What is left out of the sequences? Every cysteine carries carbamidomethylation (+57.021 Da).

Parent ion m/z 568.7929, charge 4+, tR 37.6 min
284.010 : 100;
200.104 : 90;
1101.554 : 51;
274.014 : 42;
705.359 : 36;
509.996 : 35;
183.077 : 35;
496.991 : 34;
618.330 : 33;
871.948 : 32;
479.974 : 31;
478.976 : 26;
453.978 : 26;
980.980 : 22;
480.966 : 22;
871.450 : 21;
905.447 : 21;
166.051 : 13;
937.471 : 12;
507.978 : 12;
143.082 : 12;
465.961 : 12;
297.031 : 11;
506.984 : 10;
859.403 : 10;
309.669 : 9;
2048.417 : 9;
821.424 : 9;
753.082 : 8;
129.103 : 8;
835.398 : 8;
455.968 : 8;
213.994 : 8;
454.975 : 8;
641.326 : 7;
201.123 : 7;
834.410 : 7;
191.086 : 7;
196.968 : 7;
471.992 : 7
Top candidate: AQISMTTTSHLPVAESPDMKK
Confidence: highly likely
Next best: none close
Modifications: none
Monoisotopic mass: 2271.1239 Da
Matched intensity: 40%
Protein: ETS homologous factor (EHF, Q9NZC4)
Location: 169-189
Organism: Homo sapiens
Measured neutral mass: 2271.142 Da
Stretches of unproven order: A1-Q2, I3-M5, S9-L11, P12-V13, A14-E15, P17-K21
Labelled peaks:
284.010 : 100 = unassigned;
200.104 : 90 = b2;
1101.554 : 51 = y10;
274.014 : 42 = unassigned;
705.359 : 36 = y6;
509.996 : 35 = unassigned;
183.077 : 35 = b2-NH3;
496.991 : 34 = unassigned;
618.330 : 33 = y5;
871.948 : 32 = y16++ iso1;
479.974 : 31 = unassigned;
478.976 : 26 = unassigned;
453.978 : 26 = unassigned;
980.980 : 22 = unassigned;
480.966 : 22 = unassigned;
871.450 : 21 = y16++;
905.447 : 21 = y8;
166.051 : 13 = unassigned;
937.471 : 12 = unassigned;
507.978 : 12 = unassigned;
143.082 : 12 = unassigned;
465.961 : 12 = unassigned;
297.031 : 11 = unassigned;
506.984 : 10 = unassigned;
859.403 : 10 = unassigned;
309.669 : 9 = y5++;
2048.417 : 9 = unassigned;
821.424 : 9 = unassigned;
753.082 : 8 = unassigned;
129.103 : 8 = y1-H2O;
835.398 : 8 = unassigned;
455.968 : 8 = unassigned;
213.994 : 8 = unassigned;
454.975 : 8 = unassigned;
641.326 : 7 = unassigned;
201.123 : 7 = unassigned;
834.410 : 7 = b8;
191.086 : 7 = unassigned;
196.968 : 7 = unassigned;
471.992 : 7 = unassigned

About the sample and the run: The sample was sourced from Homo sapiens. The proteins were cleaved with trypsin. Fragmentation | HCD.